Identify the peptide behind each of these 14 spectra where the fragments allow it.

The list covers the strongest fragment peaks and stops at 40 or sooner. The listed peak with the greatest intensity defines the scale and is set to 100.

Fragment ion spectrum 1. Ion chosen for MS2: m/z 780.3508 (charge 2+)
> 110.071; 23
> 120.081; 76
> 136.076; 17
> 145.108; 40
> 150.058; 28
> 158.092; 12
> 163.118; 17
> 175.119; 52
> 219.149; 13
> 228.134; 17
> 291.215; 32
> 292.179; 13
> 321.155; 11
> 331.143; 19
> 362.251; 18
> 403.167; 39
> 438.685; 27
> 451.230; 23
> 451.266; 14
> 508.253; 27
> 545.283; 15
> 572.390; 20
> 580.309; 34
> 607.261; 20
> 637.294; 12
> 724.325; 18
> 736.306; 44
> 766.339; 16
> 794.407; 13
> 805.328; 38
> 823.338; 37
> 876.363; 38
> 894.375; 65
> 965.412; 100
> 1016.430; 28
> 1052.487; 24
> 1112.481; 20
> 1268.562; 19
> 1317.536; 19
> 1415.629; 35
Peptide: [+144.1021]-SC[+57.0215]TNESAAFVQAM
Match confidence: secure, 99%
Runners-up: none found
What each peak is:
  150.058 y1
  607.261 b4
  736.306 b5
  823.338 b6
  894.375 b7
  965.412 b8
  1112.481 b9
  331.143 y3-H2O
  805.328 b6-H2O
  876.363 b7-H2O
  228.134 internal-VQ
  120.081 imm. F
  145.108 intact tag

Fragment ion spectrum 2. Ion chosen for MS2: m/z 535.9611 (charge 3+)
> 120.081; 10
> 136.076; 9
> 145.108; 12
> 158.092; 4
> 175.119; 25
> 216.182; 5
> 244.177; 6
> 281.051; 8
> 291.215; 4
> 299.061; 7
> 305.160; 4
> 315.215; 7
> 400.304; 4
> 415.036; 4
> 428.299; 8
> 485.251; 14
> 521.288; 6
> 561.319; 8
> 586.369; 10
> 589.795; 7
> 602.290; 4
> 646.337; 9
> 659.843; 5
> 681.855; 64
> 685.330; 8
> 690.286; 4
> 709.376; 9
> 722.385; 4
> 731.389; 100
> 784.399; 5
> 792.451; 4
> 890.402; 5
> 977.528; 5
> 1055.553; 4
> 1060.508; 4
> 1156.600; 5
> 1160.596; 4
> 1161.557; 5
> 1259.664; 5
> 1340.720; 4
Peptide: unassigned

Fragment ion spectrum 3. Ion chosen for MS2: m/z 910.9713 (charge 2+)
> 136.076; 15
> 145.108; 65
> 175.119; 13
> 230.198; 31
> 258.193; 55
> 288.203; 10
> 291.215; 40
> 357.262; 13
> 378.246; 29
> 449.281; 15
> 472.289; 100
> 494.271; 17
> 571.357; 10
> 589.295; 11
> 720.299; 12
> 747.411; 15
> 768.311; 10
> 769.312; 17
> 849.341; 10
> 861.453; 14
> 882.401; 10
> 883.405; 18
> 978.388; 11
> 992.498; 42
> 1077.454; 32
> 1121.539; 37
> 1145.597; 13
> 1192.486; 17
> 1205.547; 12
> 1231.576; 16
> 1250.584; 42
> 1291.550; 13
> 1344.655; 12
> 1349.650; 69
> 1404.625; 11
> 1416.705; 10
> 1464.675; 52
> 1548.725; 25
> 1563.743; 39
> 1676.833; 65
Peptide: no reliable match

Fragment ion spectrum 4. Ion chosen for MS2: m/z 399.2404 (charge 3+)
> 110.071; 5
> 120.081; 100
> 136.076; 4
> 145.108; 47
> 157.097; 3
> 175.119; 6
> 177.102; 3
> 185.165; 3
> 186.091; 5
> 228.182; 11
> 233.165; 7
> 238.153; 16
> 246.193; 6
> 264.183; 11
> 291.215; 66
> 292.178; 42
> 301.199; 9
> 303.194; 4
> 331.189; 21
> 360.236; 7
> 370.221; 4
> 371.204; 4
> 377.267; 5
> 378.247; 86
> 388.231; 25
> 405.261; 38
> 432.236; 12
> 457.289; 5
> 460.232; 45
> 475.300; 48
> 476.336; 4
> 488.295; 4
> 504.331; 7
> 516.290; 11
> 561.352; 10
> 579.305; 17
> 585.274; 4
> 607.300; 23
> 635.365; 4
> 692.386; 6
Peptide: [+144.1021]-FLVGFT[-18.0106]NK[+144.1021]
Match confidence: probable, 85%
Runners-up: none found
What each peak is:
  291.215 y1
  488.295 y3
  635.365 y4
  692.386 y5
  292.178 b1
  405.261 b2
  504.331 b3
  561.352 b4
  388.231 y2-NH3
  264.183 a1
  377.267 a2
  476.336 a3
  157.097 internal-VG
  120.081 imm. F
  145.108 intact tag

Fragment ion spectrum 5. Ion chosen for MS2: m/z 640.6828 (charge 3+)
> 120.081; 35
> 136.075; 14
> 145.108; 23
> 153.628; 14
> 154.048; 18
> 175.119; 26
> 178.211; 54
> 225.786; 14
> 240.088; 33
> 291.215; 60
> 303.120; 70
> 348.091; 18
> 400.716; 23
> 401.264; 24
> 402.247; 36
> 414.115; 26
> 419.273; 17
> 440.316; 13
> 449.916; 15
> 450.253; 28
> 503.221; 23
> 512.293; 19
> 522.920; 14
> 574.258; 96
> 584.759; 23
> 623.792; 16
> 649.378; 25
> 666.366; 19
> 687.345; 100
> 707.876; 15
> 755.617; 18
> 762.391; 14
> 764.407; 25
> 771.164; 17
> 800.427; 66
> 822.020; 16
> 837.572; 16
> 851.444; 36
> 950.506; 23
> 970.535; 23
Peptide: [+144.1021]-DDGAAILVAVSN[+0.9840]MVQK[+144.1021]
Match confidence: secure, 99%
Runners-up: none found
What each peak is:
  291.215 y1
  419.273 y2
  649.378 y4
  764.407 y5
  851.444 y6
  950.506 y7
  503.221 b4
  574.258 b5
  687.345 b6
  800.427 b7
  970.535 b9
  401.264 y2-H2O
  402.247 y2-NH3
  145.108 intact tag

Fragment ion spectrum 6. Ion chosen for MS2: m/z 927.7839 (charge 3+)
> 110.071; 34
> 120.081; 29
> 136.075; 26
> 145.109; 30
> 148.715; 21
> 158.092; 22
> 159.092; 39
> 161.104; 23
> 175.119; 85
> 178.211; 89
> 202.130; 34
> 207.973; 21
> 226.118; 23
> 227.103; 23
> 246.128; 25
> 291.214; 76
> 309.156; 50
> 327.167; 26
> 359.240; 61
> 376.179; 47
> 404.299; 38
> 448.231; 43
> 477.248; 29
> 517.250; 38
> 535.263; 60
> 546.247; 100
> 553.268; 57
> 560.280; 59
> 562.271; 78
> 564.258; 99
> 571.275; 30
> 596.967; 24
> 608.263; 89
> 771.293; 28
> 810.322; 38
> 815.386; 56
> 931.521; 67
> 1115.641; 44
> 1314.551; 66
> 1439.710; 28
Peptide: [+144.1021]-AC[+57.0215]STPPGPQTVLIFDELSDC[+57.0215]LC[+57.0215]R picked at isotope +1
Match confidence: probable, 90%
Runners-up: none found
What each peak is:
  175.119 y1
  448.231 y3
  608.263 y4
  810.322 y6
  1314.551 y10
  376.179 b2
  564.258 b4
  815.386 b7
  158.092 y1-NH3
  546.247 b4-H2O
  309.156 internal-PQT-H2O
  327.167 internal-PQT
  477.248 internal-PPGPQ
  120.081 imm. F
  145.109 intact tag

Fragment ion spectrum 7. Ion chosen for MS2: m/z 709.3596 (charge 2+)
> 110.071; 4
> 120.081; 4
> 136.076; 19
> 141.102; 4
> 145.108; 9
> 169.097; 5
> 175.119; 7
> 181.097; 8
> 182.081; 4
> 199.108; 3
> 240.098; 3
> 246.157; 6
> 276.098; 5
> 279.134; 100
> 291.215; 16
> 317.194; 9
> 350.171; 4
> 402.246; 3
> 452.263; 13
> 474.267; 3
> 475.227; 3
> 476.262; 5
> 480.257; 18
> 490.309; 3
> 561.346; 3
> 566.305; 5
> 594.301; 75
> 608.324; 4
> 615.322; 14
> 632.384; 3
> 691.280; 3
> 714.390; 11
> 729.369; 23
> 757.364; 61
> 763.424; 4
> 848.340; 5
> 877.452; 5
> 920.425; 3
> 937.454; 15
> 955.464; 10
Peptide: [+144.1021]-TAYNYPTLAPY
Match confidence: secure, 99%
Runners-up: none found
What each peak is:
  182.081 y1
  279.134 y2
  350.171 y3
  246.157 b1
  317.194 b2
  480.257 b3
  594.301 b4
  757.364 b5
  955.464 b7
  937.454 b7-H2O
  452.263 a3
  566.305 a4
  729.369 a5
  141.102 internal-AP-CO
  169.097 internal-AP
  181.097 internal-PT-H2O
  199.108 internal-PT
  136.076 imm. Y
  145.108 intact tag

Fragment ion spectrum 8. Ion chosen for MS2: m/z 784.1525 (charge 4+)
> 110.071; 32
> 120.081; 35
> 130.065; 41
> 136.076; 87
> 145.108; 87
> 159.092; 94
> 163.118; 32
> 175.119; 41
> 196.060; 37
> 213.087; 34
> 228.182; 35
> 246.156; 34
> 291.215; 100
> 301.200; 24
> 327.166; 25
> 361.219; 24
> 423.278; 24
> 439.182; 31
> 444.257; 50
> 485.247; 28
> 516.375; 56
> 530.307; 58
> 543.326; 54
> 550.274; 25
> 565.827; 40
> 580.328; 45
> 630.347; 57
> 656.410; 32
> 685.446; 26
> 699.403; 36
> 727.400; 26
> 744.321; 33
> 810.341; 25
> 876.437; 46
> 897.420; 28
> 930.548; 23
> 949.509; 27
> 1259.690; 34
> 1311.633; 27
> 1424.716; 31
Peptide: [+144.1021]-VK[+144.1021]PPYEGAEPSYETVK[+144.1021]PPDEWANP picked at isotope +1
Match confidence: uncertain, 60%
Runners-up: none found
What each peak is:
  516.375 b2
  530.307 b7++
  565.827 b8++
  1259.690 b9
  630.347 b9++
  213.087 y2-NH3
  810.341 y7-H2O
  439.182 internal-PPDE
  136.076 imm. Y
  159.092 imm. W
  145.108 intact tag

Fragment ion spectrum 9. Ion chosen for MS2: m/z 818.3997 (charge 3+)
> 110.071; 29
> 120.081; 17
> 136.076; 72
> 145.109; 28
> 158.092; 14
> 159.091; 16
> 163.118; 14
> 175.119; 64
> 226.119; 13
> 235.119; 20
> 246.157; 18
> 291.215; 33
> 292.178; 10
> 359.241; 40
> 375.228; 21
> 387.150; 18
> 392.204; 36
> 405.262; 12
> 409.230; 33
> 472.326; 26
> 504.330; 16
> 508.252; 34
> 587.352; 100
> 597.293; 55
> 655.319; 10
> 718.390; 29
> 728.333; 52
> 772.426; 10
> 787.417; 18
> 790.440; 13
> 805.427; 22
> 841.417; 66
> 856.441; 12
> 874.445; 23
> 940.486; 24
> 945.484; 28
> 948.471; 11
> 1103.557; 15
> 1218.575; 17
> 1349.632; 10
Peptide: [+144.1021]-TIIDMSSAN[+0.9840]GVDYVIMGMPHR picked at isotope +1
Match confidence: probable, 90%
Runners-up: none found
What each peak is:
  175.119 y1
  409.230 y3
  597.293 y5
  728.333 y6
  841.417 y7
  940.486 y8
  1103.557 y9
  1218.575 y10
  246.157 b1
  359.241 b2
  472.326 b3
  587.352 b4
  718.390 b5
  805.427 b6
  1349.632 b12
  158.092 y1-NH3
  392.204 y3-NH3
  787.417 b6-H2O
  874.445 b7-H2O
  945.484 b8-H2O
  235.119 internal-PH
  387.150 internal-N[+0.9840]GVD
  110.071 imm. H
  136.076 imm. Y
  145.109 intact tag

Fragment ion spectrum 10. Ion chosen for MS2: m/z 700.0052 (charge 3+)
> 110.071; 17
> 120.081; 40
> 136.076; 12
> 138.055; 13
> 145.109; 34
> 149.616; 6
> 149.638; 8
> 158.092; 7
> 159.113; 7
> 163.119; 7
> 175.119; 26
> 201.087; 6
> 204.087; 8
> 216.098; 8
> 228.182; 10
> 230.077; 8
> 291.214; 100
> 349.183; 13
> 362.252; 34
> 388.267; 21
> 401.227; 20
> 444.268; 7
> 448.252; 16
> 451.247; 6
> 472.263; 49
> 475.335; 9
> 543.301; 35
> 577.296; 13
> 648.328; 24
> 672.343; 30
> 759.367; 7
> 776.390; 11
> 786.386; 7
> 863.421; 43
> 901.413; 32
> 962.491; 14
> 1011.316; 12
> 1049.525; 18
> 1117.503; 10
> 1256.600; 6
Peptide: [+144.1021]-AANAAENDFSVSQAEVSSR picked at isotope +1
Match confidence: secure, 99%
Runners-up: none found
What each peak is:
  175.119 y1
  349.183 y3
  448.252 y4
  577.296 y5
  648.328 y6
  776.390 y7
  863.421 y8
  962.491 y9
  1049.525 y10
  401.227 b3
  472.263 b4
  543.301 b5
  672.343 b6
  786.386 b7
  901.413 b8
  158.092 y1-NH3
  759.367 y7-NH3
  1117.503 b10-H2O
  444.268 a4
  201.087 internal-AE
  216.098 internal-SQ
  230.077 internal-ND
  120.081 imm. F
  145.109 intact tag

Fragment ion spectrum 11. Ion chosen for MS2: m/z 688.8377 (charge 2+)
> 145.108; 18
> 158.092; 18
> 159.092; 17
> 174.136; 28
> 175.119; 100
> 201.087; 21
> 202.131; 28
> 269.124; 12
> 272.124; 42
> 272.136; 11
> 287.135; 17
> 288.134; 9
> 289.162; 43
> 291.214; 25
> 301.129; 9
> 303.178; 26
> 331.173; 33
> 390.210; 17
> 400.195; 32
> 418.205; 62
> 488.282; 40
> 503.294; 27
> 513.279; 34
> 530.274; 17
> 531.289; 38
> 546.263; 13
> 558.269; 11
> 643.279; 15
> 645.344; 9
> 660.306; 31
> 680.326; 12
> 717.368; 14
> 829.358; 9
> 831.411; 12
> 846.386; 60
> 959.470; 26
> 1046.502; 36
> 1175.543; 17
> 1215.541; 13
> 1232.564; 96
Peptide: [+144.1021]-GESLWNQENR
Match confidence: secure, 99%
Runners-up: none found
What each peak is:
  175.119 y1
  289.162 y2
  546.263 y4
  660.306 y5
  846.386 y6
  1046.502 y8
  1175.543 y9
  202.131 b1
  331.173 b2
  418.205 b3
  531.289 b4
  717.368 b5
  831.411 b6
  959.470 b7
  158.092 y1-NH3
  272.136 y2-NH3
  643.279 y5-NH3
  829.358 y6-NH3
  400.195 b3-H2O
  513.279 b4-H2O
  174.136 a1
  303.178 a2
  390.210 a3
  503.294 a4
  680.326 precursor-NH3++
  301.129 internal-WN
  159.092 imm. W
  145.108 intact tag

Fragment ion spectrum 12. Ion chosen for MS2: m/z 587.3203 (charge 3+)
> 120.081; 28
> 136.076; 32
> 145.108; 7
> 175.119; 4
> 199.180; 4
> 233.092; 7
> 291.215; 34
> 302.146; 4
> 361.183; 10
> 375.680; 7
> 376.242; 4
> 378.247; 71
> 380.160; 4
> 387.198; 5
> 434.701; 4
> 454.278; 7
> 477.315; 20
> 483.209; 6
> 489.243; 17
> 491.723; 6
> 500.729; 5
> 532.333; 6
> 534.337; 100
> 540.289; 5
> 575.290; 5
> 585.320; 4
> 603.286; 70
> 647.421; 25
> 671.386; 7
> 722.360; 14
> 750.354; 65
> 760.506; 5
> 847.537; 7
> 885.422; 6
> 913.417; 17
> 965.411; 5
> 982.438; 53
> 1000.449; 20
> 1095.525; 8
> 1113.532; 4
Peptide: [+144.1021]-TDQNFYSLLGVSK[+144.1021]
Match confidence: secure, 99%
Runners-up: none found
What each peak is:
  291.215 y1
  378.247 y2
  477.315 y3
  534.337 y4
  647.421 y5
  760.506 y6
  847.537 y7
  361.183 b2
  489.243 b3
  603.286 b4
  750.354 b5
  913.417 b6
  1000.449 b7
  1113.532 b8
  982.438 b7-H2O
  1095.525 b8-H2O
  575.290 a4
  722.360 a5
  885.422 a6
  120.081 imm. F
  136.076 imm. Y
  145.108 intact tag

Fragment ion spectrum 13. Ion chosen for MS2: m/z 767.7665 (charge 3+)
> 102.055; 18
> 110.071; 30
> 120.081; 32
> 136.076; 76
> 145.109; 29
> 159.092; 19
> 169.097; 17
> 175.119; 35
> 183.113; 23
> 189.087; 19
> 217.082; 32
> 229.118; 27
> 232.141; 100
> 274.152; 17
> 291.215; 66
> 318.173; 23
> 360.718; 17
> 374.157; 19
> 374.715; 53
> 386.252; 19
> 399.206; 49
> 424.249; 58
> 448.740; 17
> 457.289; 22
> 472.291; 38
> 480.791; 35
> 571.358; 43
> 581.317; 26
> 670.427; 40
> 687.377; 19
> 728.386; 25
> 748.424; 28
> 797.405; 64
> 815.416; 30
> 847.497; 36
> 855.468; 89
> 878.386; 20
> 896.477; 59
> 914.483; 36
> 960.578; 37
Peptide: [+144.1021]-AHPQGLVLVTDAVPALGLGN[+0.9840]GR picked at isotope +1
Match confidence: uncertain, 55%
Runners-up: none found
What each peak is:
  175.119 y1
  232.141 y2
  687.377 y7
  855.468 y9
  318.173 b5++
  748.424 b6
  374.715 b6++
  847.497 b7
  424.249 b7++
  960.578 b8
  480.791 b8++
  110.071 imm. H
  145.109 intact tag

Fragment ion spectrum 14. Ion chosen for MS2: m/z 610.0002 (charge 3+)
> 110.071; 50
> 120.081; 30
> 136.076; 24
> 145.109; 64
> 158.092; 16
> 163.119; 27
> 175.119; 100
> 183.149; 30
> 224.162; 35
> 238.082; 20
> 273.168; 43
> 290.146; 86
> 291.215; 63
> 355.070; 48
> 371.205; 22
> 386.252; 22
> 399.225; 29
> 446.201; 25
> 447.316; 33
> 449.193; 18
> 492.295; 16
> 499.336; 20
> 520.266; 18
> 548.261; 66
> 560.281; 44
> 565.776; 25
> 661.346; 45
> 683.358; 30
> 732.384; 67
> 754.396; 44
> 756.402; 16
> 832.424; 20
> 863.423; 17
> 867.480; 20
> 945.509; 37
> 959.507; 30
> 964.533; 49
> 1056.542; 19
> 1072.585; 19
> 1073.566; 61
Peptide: [+144.1021]-NATEPVISFYDK[+144.1021]R
Match confidence: favoured, 70%
Runners-up: none found
What each peak is:
  175.119 y1
  447.316 y2
  224.162 y2++
  959.507 y6
  1072.585 y7
  560.281 b4
  756.402 b6
  158.092 y1-NH3
  120.081 imm. F
  136.076 imm. Y
  145.109 intact tag

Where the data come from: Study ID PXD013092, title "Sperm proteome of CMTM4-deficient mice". The biological source of the sample is Mus musculus. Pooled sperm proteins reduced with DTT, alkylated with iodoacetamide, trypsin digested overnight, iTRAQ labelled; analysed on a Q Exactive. Conditions of this sample: material: sperm; itraq mix: Cmtm4 knockout and wild type. Proteins were subjected to digestion with trypsin. The instrument used was Q Exactive.